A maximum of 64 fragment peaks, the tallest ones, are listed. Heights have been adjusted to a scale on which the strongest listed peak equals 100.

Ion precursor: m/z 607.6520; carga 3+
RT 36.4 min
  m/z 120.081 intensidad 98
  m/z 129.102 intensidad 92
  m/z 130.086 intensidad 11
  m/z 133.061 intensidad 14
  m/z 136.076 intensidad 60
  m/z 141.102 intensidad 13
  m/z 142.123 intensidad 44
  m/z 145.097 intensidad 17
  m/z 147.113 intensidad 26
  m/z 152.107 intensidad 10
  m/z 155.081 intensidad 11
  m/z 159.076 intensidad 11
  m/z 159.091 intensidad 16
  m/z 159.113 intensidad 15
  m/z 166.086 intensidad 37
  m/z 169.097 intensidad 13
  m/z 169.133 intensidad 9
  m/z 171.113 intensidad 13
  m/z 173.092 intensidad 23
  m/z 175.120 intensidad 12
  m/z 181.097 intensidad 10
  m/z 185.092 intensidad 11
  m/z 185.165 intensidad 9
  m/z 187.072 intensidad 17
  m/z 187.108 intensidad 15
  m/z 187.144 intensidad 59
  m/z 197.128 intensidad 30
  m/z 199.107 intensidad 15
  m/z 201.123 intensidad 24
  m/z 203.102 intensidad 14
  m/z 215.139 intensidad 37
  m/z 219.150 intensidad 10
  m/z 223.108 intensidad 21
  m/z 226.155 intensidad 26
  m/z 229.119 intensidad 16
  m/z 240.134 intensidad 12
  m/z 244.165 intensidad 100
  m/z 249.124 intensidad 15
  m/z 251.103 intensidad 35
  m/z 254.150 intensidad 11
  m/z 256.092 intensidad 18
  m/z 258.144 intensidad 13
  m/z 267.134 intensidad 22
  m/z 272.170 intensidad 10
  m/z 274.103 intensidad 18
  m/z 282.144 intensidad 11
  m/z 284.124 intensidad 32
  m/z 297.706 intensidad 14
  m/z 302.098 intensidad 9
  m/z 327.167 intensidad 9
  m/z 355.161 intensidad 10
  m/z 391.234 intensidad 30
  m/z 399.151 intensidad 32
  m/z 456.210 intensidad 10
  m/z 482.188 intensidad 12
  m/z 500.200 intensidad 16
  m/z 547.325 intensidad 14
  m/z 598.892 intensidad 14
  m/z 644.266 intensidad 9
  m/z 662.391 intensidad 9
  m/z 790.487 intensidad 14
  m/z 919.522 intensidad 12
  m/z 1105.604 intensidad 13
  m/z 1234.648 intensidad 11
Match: ITADSVEWEKATVFPK
Estimated probability: 0.99
PTMs: none; Elemental formula: C84H129N19O26; Monoisotopic mass: 1819.9356 Da; Bond coverage: 9 of 15
Fragment annotation:
mz,ion
120.08,F immonium
129.10,y_1-H2O
130.09,y_1-NH3
147.11,y_1
159.09,W immonium
187.14,a_2
197.13,b_2-H2O
215.14,b_2
226.16,y_2-H2O
244.17,y_2
256.09,int ADS-H2O
274.10,int ADS
391.23,y_3
662.39,y_6
790.49,y_7
919.52,y_8
1105.60,y_9
1234.65,y_10

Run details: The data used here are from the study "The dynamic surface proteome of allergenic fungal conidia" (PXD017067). Sample details: organism: Alternaria alternata; material: resting conidia. The protease here was trypsin. Note that the instrument was Q Exactive.